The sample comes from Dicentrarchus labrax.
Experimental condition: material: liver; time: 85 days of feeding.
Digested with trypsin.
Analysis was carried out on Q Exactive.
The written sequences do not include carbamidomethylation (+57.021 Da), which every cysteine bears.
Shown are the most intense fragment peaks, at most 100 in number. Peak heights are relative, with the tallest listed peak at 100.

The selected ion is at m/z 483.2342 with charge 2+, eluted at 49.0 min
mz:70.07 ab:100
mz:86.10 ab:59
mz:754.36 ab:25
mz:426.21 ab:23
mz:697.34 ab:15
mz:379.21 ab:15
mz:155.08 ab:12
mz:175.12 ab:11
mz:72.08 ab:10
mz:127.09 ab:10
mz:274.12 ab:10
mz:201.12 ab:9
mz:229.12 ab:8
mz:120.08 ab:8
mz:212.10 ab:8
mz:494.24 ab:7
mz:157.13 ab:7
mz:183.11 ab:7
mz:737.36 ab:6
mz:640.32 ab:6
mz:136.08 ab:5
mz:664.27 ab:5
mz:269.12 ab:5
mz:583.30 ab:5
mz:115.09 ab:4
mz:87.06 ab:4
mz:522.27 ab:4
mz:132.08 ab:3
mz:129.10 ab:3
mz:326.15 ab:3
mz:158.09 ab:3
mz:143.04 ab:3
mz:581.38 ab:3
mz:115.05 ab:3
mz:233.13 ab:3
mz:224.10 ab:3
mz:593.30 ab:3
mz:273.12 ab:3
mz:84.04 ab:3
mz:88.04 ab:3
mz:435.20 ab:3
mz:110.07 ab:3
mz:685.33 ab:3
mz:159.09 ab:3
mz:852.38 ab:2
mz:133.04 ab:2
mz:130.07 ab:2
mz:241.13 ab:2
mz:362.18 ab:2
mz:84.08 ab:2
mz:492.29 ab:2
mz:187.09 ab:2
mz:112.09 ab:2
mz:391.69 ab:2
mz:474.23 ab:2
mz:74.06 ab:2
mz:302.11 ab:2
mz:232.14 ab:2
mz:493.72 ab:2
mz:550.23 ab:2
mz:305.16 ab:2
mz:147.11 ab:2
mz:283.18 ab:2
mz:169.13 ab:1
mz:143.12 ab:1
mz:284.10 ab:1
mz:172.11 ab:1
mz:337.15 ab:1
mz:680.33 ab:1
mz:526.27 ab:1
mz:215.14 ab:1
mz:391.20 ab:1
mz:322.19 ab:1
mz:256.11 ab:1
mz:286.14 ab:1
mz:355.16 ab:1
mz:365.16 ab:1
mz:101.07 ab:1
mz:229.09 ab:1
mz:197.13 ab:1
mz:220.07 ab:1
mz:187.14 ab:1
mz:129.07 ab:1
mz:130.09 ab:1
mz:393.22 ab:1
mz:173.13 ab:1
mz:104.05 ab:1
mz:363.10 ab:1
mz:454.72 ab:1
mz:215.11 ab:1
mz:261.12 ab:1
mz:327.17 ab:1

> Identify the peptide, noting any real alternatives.
1. GGPGGGGFGFR - firm

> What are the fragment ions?
70.07  immonium P
87.06  a2
112.09  immonium R-NH3
115.05  b2
120.08  immonium F
127.09  int. GP-CO
155.08  int. GP
158.09  y1-NH3
175.12  y1
212.10  b3
229.09  int. GGGG
241.13  a4
269.12  b4
305.16  y2-NH3
322.19  y2
326.15  b5
362.18  y3-NH3
365.16  b6-H2O
379.21  y3
426.21  y9(2+)
454.72  y10(2+)
474.23  prec-H2O(2+)
526.27  y4
583.30  y5
640.32  y6
697.34  y7
754.36  y8